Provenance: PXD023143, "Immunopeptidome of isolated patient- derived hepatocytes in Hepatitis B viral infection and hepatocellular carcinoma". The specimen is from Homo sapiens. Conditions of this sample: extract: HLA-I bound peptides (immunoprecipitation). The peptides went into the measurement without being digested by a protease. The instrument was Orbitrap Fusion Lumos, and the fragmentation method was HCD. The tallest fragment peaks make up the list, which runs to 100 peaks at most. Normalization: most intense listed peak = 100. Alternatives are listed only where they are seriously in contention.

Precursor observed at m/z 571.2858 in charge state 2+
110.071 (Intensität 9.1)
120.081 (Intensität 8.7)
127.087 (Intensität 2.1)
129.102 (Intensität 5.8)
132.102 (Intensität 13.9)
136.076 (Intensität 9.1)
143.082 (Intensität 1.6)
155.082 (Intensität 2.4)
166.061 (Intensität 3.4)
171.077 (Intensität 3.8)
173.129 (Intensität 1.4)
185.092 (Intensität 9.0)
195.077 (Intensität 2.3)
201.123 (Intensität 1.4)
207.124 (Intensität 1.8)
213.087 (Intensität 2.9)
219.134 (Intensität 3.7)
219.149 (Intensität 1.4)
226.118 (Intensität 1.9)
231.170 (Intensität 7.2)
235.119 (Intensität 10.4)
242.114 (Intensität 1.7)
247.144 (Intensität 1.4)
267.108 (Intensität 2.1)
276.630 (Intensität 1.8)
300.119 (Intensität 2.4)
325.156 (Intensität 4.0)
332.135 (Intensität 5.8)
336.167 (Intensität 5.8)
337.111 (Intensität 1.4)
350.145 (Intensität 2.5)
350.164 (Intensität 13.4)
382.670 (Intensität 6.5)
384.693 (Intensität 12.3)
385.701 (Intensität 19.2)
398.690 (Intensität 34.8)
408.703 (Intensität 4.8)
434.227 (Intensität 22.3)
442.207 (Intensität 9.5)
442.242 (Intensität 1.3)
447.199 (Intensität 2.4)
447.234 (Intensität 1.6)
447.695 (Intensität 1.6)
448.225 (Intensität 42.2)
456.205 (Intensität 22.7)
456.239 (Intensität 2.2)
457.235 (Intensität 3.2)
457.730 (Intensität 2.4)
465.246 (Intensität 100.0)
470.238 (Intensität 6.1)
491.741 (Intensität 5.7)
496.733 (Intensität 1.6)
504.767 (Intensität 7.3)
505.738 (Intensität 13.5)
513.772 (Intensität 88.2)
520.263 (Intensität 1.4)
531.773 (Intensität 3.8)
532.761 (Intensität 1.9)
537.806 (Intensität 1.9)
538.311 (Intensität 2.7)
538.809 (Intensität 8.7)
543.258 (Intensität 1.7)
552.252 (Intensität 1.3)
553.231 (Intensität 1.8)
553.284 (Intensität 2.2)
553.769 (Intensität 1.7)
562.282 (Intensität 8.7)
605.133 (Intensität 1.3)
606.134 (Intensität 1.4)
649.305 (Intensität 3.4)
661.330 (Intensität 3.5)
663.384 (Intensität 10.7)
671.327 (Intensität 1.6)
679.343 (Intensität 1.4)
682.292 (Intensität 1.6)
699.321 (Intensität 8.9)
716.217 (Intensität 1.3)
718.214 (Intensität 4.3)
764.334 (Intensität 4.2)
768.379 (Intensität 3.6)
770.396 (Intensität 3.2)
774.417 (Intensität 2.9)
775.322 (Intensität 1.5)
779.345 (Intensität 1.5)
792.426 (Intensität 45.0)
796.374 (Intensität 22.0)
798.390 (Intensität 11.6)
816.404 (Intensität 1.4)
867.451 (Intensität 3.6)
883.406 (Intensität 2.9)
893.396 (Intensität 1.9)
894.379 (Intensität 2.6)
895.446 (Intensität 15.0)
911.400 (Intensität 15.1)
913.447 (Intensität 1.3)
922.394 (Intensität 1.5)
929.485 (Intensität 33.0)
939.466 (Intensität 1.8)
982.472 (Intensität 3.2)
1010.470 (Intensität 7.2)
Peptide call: DPHEREFVI
Conf.: near certain, 99%
Elemental formula: C51H76N14O16
Theoretical neutral mass: 1140.5564 Da
Precursor error: +0.6 ppm
Intensity explained: 60%
Cleavages seen: 7 of 8
Explained peaks: {"y1": 132.102, "y2": 231.170, "y5": 663.384, "y6": 792.426, "y7": 929.485, "y7++": 465.246, "y8++": 513.772, "b2": 213.087, "b3": 350.145, "b6": 764.334, "b6++": 382.670, "b7": 911.400, "b7++": 456.205, "b8": 1010.470, "b8++": 505.738, "y6-H2O": 774.417, "y7-H2O++": 456.239, "y8-H2O++": 504.767, "b2-H2O": 195.077, "b3-H2O": 332.135, "b7-H2O": 893.396, "b7-NH3": 894.379, "b7-H2O++": 447.199, "b7-NH3++": 447.695, "b8-H2O++": 496.733, "a2": 185.092, "a7": 883.406, "a8": 982.472, "parent-H2O++": 562.282, "internal PH-CO": 207.124, "internal FV-CO": 219.149, "internal PH": 235.119, "internal FV": 247.144, "internal HE": 267.108, "internal PHER": 520.263, "internal HERE": 552.252, "internal PHERE": 649.305, "internal PHEREF": 796.374, "Imm-H": 110.071, "Imm-F": 120.081}